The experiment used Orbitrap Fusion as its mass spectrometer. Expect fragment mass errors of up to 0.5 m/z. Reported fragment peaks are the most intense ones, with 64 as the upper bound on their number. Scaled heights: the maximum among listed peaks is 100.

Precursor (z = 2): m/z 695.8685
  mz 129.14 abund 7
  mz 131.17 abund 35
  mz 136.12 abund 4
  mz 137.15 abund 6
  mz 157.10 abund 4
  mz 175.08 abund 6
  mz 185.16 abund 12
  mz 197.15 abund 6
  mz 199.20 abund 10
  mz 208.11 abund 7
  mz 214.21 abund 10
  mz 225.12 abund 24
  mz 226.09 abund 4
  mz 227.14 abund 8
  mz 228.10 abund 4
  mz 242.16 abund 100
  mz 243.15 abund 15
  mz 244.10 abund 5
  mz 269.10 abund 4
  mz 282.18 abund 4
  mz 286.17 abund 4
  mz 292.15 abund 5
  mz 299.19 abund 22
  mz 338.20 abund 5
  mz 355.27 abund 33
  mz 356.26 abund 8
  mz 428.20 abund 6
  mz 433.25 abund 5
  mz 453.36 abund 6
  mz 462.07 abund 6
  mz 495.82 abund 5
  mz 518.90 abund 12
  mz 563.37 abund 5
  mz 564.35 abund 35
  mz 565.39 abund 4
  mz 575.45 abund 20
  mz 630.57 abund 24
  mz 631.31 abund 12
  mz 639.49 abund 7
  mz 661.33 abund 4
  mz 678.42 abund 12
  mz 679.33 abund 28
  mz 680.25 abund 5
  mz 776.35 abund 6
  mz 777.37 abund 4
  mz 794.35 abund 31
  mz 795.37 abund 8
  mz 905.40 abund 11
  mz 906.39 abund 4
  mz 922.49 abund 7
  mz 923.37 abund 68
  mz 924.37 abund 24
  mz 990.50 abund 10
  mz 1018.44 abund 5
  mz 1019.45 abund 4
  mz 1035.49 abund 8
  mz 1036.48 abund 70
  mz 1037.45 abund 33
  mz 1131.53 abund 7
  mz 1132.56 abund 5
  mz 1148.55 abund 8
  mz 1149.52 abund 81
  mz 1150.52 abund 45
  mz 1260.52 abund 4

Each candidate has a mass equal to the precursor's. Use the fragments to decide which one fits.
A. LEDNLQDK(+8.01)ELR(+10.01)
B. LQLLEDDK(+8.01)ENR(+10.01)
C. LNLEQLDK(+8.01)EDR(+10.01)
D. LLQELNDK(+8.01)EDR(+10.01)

B, that is, LQLLEDDK(+8.01)ENR(+10.01). Count the b and y ions that match: 6 for A, 15 for B, 5 for C and 9 for D.

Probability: 0.99
Ion assignments:
b2: 242.16
y9: 1149.52
y8: 1036.48
y7: 923.37
y9 iso1: 1150.52
y4: 564.35
b3: 355.27
y8 iso1: 1037.45
y6: 794.35
y5: 679.33
b2-NH3: 225.12
y7 iso1: 924.37
y10-H2O(2+): 630.57
y2: 299.19
y9(2+): 575.45
y8(2+): 518.90
y1: 185.16
y7-H2O: 905.40
a2: 214.21
b3 iso1: 356.26
y6 iso1: 795.37
y10(2+): 639.49
y9-H2O: 1131.53
y6-H2O: 776.35
y3: 428.20
b3-NH3: 338.20
y8-H2O: 1018.44
y5 iso1: 680.25
y4 iso1: 565.39
y10-NH3: 1260.52
y2-NH3: 282.18
y5-H2O: 661.33